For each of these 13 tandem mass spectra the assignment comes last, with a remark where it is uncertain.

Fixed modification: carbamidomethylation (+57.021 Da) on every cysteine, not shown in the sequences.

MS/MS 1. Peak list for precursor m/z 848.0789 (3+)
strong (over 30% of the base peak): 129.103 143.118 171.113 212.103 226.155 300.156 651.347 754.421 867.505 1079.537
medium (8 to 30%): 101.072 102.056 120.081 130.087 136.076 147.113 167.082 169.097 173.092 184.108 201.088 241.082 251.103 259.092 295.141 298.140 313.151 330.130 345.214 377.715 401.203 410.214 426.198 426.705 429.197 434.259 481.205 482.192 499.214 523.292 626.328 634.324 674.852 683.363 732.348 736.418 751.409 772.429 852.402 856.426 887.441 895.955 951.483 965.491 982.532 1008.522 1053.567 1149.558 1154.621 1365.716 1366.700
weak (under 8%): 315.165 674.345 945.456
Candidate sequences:
  VAEEPKPAEQPNTADLPSRS(ph)PTK (80%)
  VAEEPKPAEQPNTADLPS(ph)RSPTK (20%)
Annotated peaks under the best match:
imm Q	101.072
imm E	102.056
y1-H2O	129.103
y1-NH3	130.087
a2	143.118
y1	147.113
int. PA	169.097
b2	171.113
int. TA	173.092
int. PN-CO	184.108
int. AE	201.088
int. PN	212.103
int. PK	226.155
int. EE-H2O	241.082
int. EE	259.092
int. PNT-H2O	295.141
int. PAE	298.140
b3	300.156
int. PNT	313.151
int. AEE	330.130
y3	345.214
y7-H3PO4++	377.715
a4	401.203
int. PAEQ	426.198
y7++	426.705
b4	429.197
y8-H3PO4++	434.259
int. PNTAD	499.214
int. PKPAE	523.292
int. PKPAEQ	651.347
y13-H3PO4++	683.363
y13++	732.348
b7	751.409
y7-H3PO4	754.421
y7	852.402
y8-H3PO4	867.505
y17-H3PO4++	895.955
b9	951.483
y8	965.491
y9-H3PO4	982.532
y19-H3PO4++	1008.522
y10-H3PO4	1053.567
b10	1079.537
b22-H3PO4++	1149.558
y11-H3PO4	1154.621
y13-H3PO4	1365.716
y13-H3PO4 iso1	1366.700

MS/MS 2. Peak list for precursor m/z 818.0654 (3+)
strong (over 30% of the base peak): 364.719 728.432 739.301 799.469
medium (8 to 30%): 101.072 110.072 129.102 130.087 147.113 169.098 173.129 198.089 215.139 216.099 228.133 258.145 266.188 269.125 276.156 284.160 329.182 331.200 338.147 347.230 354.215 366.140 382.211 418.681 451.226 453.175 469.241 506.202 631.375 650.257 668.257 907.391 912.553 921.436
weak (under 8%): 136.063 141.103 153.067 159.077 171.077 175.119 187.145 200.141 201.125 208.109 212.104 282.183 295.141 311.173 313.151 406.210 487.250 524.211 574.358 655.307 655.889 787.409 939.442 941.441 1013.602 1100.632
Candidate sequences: unassigned

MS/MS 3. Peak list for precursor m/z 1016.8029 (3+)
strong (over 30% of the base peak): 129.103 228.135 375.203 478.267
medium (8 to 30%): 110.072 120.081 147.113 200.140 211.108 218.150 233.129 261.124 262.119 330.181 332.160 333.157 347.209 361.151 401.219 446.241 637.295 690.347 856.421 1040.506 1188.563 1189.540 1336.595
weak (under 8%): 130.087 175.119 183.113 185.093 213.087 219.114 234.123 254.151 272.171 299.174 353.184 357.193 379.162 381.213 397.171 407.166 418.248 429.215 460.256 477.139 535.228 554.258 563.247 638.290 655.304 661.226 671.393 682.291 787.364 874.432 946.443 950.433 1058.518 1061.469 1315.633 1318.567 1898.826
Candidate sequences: none found

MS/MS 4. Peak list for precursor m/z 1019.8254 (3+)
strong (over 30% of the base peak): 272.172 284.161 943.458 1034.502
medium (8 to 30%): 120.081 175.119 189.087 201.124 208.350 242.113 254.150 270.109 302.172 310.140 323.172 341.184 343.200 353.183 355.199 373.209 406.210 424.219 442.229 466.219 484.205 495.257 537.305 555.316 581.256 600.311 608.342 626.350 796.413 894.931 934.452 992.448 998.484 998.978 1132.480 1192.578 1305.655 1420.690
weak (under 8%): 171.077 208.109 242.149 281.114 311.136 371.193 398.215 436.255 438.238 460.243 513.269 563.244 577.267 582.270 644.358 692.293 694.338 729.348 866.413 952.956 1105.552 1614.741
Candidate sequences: no confident match

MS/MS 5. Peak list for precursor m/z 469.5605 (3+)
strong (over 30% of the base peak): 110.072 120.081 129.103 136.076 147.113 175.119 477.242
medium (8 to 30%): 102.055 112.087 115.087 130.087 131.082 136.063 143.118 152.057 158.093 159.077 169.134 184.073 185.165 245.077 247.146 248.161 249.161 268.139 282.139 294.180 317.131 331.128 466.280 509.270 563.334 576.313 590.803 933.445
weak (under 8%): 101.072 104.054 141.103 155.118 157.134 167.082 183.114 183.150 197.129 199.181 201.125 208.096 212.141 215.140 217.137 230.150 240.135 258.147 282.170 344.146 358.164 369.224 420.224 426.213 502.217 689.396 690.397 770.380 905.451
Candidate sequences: none found

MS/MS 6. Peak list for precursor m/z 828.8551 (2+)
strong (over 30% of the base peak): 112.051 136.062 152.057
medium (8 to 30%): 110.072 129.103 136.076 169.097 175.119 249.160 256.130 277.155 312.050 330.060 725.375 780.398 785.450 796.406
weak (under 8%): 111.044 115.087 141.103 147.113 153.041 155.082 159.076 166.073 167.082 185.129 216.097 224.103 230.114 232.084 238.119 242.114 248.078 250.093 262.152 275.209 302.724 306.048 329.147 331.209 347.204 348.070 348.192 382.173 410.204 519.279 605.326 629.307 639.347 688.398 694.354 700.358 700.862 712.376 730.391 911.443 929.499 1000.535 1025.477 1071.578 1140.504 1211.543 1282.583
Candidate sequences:
  YLAADNDAAS(ph)THTAR (65%)
  YLAADNDAAST(ph)HTAR (30%)
Annotated peaks under the best match:
imm H	110.072
imm Y	136.076
y1	175.119
a2	249.160
b2	277.155
y3	347.204
b3	348.192
y7-H3PO4	725.375
y8-H3PO4	796.406
y9-H3PO4	911.443
y10-H3PO4	1025.477
y11-H3PO4	1140.504
y12-H3PO4	1211.543
y13-H3PO4	1282.583

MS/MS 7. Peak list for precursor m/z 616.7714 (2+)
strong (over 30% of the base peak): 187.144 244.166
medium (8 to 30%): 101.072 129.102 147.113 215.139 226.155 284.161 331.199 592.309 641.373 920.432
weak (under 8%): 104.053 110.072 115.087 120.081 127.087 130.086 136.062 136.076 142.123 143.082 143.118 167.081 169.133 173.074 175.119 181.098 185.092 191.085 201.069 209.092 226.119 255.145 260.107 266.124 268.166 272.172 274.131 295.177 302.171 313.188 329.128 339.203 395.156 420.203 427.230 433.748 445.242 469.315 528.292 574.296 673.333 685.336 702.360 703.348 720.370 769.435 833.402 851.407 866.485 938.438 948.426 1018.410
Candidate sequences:
  TLS(ph)MQFNSPK (98%)
Annotated peaks:
imm Q	101.072
imm M	104.053
imm F	120.081
y1-H2O	129.102
y1-NH3	130.086
y1	147.113
int. SP-H2O	167.081
int. SP	185.092
a2	187.144
b2	215.139
y2-H2O	226.155
y2	244.166
int. MQ	260.107
b3-H3PO4	284.161
y3-H2O	313.188
y3	331.199
y4-H2O	427.230
y4	445.242
y5-H2O	574.296
y5	592.309
y6-H2O	702.360
y6-NH3	703.348
y6	720.370
y7-H2O	833.402
y7	851.407
y8-H3PO4	920.432
y8	1018.410

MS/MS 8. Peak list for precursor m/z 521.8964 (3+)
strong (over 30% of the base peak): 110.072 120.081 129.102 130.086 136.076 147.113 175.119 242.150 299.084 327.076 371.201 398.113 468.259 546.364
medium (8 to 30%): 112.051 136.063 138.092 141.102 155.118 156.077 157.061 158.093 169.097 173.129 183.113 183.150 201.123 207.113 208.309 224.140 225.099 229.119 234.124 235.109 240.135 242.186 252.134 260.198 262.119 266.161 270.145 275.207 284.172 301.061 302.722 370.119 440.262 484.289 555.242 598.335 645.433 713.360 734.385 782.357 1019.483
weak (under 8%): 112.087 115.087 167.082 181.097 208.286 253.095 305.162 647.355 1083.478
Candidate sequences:
  ISS(ph)ISDM(ox)SYLSHK (60%)
  IS(ph)SISDM(ox)SYLSHK (30%)
  ISSIS(ph)DM(ox)SYLSHK (10%)
Annotated peaks under the best match:
imm H	110.072
y1-H2O	129.102
y1-NH3	130.086
imm Y	136.076
y1	147.113
a2	173.129
b2-H2O	183.113
b2	201.123
y2-H2O	266.161
b3-H3PO4	270.145
y2	284.172
y3	371.201
y4	484.289
y5	647.355
y6	734.385
y9-CH4SO	1019.483
y9	1083.478

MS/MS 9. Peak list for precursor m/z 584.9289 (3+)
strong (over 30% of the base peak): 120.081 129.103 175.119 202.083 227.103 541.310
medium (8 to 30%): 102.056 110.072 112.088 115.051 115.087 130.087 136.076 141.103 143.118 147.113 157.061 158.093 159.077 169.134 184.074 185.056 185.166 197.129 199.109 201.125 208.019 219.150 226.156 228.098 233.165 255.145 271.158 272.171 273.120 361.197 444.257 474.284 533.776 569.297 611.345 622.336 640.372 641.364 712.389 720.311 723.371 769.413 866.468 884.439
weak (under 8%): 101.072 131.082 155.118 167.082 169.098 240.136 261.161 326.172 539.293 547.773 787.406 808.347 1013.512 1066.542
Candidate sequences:
  SNASSAAS(ph)LGDTHIWR (98%)
Annotated peaks:
imm H	110.072
imm R-NH3	112.088
y1-NH3	158.093
y1	175.119
b2-H2O	184.074
b2-NH3	185.056
b2	202.083
b3	273.120
y2	361.197
y3	474.284
y9-H3PO4++	533.776
y10-H3PO4++	569.297
y4	611.345
y5	712.389
y7	884.439
y9-H3PO4	1066.542

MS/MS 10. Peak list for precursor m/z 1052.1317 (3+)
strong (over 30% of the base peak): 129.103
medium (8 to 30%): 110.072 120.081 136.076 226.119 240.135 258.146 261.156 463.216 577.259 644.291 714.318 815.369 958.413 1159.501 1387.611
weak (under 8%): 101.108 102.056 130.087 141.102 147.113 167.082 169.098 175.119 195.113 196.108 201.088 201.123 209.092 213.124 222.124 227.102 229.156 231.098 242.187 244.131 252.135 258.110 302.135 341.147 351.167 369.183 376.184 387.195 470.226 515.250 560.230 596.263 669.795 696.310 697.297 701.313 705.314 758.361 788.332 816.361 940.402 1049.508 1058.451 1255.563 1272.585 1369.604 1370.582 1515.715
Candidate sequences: not identified

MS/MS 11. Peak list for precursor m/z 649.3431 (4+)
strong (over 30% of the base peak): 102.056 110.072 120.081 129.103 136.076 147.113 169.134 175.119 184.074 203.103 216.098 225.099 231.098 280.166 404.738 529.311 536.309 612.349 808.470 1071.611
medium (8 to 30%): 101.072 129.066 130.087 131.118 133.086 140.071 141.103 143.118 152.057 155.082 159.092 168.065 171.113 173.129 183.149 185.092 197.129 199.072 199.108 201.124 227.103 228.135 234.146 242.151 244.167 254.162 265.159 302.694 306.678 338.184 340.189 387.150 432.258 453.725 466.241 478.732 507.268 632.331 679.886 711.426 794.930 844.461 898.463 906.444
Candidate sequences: no reliable match

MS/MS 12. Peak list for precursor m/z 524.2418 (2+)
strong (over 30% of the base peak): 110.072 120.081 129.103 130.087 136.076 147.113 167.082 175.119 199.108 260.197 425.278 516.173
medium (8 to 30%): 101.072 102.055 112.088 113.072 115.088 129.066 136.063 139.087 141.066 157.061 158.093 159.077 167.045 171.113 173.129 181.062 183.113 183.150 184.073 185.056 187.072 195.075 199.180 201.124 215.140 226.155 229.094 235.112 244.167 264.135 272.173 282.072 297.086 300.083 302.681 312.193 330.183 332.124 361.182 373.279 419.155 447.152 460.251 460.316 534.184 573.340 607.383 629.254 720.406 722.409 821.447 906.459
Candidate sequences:
  AS(ph)SDFSLLK (55%)
  ASS(ph)DFSLLK (40%)
Annotated peaks under the best match:
imm F	120.081
y1-H2O	129.103
y1-NH3	130.087
b2-H3PO4	141.066
y1	147.113
y2	260.197
y3	373.279
y4	460.316
y5	607.383
y6	722.409

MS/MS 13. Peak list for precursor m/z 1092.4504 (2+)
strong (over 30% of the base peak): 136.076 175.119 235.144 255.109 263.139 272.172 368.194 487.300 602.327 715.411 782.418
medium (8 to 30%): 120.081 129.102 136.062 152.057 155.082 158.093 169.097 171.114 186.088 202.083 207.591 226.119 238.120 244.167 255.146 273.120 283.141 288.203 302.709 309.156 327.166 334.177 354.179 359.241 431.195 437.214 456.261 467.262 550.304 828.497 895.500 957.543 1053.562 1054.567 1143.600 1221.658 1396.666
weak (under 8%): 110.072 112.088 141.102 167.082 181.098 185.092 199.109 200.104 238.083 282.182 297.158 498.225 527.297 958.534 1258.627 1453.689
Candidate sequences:
  YVANS(ph)GSS(ph)DGEEIIDGAALR (50%)
  YVANS(ph)GS(ph)SDGEEIIDGAALR (25%)
  YVANSGS(ph)S(ph)DGEEIIDGAALR (20%)
Annotated peaks under the best match:
imm R-NH3	112.088
imm Y	136.076
y1-NH3	158.093
int. VA	171.114
y1	175.119
int. AN	186.088
int. GAA	200.104
a2	235.144
b2	263.139
y2	288.203
b3	334.177
y3	359.241
b4-NH3	431.195
y5	487.300
y6	602.327
y7	715.411
y8	828.497
y9	957.543
y9 iso1	958.534
y11	1143.600
y12	1258.627

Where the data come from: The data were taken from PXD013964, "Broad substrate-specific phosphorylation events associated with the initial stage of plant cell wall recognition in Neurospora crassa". Species of origin: Neurospora crassa. Acquisition instrument: Q Exactive.